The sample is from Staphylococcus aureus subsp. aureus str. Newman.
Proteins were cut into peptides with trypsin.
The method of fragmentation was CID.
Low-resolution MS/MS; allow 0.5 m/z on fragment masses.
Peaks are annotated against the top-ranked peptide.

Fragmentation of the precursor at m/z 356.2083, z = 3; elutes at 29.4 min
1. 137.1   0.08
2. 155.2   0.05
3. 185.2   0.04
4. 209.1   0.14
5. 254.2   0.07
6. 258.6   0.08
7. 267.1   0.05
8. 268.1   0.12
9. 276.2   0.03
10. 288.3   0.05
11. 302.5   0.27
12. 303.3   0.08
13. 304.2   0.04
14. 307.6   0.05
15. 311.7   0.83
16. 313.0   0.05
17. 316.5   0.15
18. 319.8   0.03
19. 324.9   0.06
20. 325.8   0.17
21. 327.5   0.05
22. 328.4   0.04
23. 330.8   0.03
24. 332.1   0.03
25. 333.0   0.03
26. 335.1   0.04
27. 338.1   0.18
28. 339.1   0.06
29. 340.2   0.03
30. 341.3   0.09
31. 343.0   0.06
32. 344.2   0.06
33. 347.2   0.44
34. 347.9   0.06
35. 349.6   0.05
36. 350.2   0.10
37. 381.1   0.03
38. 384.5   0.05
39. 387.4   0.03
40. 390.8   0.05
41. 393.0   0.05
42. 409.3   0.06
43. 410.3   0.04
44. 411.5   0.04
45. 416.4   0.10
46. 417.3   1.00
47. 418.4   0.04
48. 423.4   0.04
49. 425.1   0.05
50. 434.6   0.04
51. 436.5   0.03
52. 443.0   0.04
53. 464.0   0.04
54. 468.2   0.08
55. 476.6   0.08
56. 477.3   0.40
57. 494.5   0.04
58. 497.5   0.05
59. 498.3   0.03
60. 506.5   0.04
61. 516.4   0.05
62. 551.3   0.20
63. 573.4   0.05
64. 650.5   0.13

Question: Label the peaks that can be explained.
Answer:
- 137.1: y1-H2O
- 155.2: y1
- 209.1: y3++
- 254.2: y2
- 325.8: b6++
- 347.2: b3-H2O
- 350.2: p-H2O+++
- 417.3: y3
- 418.4: y3 13C
- 477.3: y8++
- 516.4: y4
- 551.3: b5
- 573.4: y5
- 650.5: b6

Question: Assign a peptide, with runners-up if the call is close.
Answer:
#1 LK[+8.0142]DEGVYVK[+8.0142] | firm, 99%

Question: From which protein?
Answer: Putative pyridoxal phosphate-dependent acyltransferase (SAV0550, P60121), residues 343 to 351.

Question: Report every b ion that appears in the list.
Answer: b5 and b6.

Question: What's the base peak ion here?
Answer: m/z 417.3 corresponds to y3, i.e. the last 3 residues (YVK), charge 1+.